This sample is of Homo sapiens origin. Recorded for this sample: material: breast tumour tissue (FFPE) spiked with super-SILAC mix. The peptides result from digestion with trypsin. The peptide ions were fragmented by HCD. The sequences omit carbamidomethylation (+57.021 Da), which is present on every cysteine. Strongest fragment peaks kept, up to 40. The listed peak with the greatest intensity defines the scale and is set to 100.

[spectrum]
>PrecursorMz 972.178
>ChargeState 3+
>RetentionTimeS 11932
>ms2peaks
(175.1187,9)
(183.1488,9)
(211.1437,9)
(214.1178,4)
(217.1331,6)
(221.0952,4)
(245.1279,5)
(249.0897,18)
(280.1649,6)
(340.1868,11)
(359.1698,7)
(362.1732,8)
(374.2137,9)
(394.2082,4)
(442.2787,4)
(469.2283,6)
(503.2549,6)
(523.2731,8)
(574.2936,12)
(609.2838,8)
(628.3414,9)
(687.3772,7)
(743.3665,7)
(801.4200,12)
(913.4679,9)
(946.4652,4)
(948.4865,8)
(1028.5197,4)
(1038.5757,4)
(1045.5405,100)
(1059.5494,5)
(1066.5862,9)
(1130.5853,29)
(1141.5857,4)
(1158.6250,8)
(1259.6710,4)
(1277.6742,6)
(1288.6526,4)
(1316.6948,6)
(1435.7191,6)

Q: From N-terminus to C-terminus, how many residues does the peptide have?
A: Peptide length = 26 residues.

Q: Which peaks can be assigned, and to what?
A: 175.12 = y1 +R, 374.21 = y3 +AQ, 503.25 = y4 +E, 574.29 = y5 +A, 687.38 = y6 +L, 801.42 = y7 +N, 948.49 = y8 +F, 1045.54 = y9 +P, 523.27 = y9^2, 1158.63 = y10 +L, 1259.67 = y11 +T, 1316.69 = y12 +G, 249.09 = b2 +M[Oxidation]T, 362.17 = b3 +L, 946.47 = b8, 1059.55 = b9 +I, 1130.59 = b10 +A, 1028.52 = y9-NH3, 1066.59 = b10-CH4SO, 221.10 = a2, 183.15 = int. PL-CO, 211.14 = int. PL, 217.13 = int. PF-CO, 245.13 = int. PF, 340.19 = int. PLE, 359.17 = int. PFN, 469.23 = int. PLEE

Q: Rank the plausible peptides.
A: {"M[Oxidation]TLADIERIAPLEEGTLPFNLAEAQR": "90%"}

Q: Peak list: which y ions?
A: y1, y3, y4, y5, y6, y7, y8, y9, y10, y11 and y12.

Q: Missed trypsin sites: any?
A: No cut occurred after R8, so the count is 1.

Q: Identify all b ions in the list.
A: b2, b3, b8, b9 and b10.